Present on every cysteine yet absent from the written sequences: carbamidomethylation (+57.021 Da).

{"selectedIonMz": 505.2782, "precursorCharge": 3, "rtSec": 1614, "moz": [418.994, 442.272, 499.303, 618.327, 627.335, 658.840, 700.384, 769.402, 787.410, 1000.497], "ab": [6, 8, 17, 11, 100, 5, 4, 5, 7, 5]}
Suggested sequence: FLPRGESVEGPAVR
ID confidence: probable, 90%
Elemental formula: C67H108N20O20 | Bond coverage: 6 of 13 | Order taken from the database: F1-L2, P3-R4, G5-E6, V8-E9, P11-R14
Fragment assignments:
y12++: 627.335
y5: 499.303
y12-H2O++: 618.327
y4: 442.272
b7: 787.410
y10: 1000.497
b7-H2O: 769.402
b6: 700.384

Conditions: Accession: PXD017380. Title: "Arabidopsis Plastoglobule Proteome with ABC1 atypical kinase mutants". Sample from Arabidopsis thaliana. The sample: strain: Col-0; time: 2.5 weeks growth; medium: soil, 16 hour photoperiod. The digesting enzyme was trypsin. Run on Q Exactive.